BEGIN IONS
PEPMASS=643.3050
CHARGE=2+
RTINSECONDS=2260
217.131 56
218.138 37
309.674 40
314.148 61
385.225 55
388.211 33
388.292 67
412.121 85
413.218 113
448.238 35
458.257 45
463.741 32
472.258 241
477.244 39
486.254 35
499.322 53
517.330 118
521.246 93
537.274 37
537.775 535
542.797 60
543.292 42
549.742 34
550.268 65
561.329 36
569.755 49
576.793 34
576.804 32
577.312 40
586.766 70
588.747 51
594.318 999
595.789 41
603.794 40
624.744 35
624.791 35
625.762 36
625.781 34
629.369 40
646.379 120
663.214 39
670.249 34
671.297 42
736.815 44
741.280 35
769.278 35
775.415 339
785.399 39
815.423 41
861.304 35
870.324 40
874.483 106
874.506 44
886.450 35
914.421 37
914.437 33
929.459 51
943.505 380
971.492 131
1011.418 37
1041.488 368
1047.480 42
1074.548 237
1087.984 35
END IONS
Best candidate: LMS[+79.9663]VEEELKK (prob. 99%)
Chemical formula: C52H93N12O21PS
Precursor mass error: -6.4 ppm
Backbone bonds with an ion: 8 of 9
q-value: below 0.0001
Organism: Homo sapiens
Neutral mass: 1284.595 Da
Stretches of unproven order: none
Fragment ions: b3-98 at 314.148, y6^2 at 388.211, y3 at 388.292, b4-98 at 413.218, y8-98^2 at 472.258, y4-18 at 499.322, y4 at 517.330, y8^2 at 521.246, y9-98^2 at 537.775, y9^2 at 586.766, prec-98^2 at 594.318, y5 at 646.379, b6-98 at 671.297, b6 at 769.278, y6 at 775.415, y7 at 874.483, y8-98 at 943.505, b8 at 1011.418, y8 at 1041.488, y9-98 at 1074.548

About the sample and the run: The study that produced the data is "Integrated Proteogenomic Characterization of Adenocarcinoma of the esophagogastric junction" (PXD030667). Organism: Homo sapiens. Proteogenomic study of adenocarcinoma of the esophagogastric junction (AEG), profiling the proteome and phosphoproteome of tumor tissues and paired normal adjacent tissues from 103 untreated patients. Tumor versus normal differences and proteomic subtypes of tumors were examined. Proteolysis: trypsin. For these measurements the instrument was autoflex.